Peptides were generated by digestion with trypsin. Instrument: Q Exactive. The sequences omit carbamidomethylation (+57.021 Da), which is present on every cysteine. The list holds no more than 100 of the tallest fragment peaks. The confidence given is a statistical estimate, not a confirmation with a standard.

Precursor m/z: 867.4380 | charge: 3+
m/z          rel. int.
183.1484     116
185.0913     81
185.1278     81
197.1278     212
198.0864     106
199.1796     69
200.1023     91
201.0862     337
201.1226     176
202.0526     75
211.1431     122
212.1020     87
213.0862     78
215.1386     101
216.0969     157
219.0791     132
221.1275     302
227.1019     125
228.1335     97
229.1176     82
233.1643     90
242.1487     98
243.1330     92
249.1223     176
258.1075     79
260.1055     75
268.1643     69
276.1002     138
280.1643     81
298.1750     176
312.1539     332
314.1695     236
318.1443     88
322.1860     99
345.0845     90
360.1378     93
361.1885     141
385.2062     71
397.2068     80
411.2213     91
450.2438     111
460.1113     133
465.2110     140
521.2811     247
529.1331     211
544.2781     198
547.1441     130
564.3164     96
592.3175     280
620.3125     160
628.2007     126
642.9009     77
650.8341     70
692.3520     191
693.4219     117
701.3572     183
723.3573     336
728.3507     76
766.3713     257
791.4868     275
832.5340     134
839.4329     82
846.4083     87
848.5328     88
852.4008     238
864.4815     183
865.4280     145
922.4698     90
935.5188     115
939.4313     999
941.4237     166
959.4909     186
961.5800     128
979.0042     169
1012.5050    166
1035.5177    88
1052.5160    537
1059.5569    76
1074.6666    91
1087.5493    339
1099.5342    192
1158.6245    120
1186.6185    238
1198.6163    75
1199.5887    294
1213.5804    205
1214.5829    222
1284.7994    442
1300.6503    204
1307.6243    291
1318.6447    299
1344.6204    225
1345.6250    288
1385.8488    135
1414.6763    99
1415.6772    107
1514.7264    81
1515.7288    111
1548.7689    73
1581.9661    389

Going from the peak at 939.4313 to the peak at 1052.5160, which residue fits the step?
The gap amounts to 113.0847; the matching residue is leucine or isoleucine (L/I) at residue mass 113.0841.

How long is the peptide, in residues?
Peptide length = 22 residues.

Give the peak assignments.
a2 = 221.1275, b2 = 249.1223, y2 = 322.1860, y3 = 450.2438, y4 = 521.2811, b9^2+ = 544.2781, y5 = 592.3175, b5 = 620.3125, b11^2+ = 650.8341, b12-H2O^2+ = 692.3520, b12^2+ = 701.3572, y6 = 723.3573, b13-NH3^2+ = 766.3713, b7 = 846.4083, y7 = 852.4008, y8 = 939.4313, b8 = 959.4909, y9 = 1052.5160, a9 = 1059.5569, b9 = 1087.5493, a10 = 1158.6245, b10 = 1186.6185, y10 = 1199.5887, b21^2+ = 1213.5804, b11 = 1300.6503, y12 = 1414.6763, y12 13C = 1415.6772, b13 = 1548.7689

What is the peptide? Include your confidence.
TFNTRPELQVNTFISEMAAQFR
Reliability: 99%

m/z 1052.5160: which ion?
m/z 1052.5160 is y9: the last 9 residues (ISEMAAQFR), charge 1+.

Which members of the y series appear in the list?
y2, y3, y4, y5, y6, y7, y8, y9, y10 and y12.

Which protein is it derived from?
Uncharacterized protein (A0A671WEC8), residues 57 to 78; the same sequence is also encoded elsewhere (other genes: 9).

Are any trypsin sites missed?
It has none.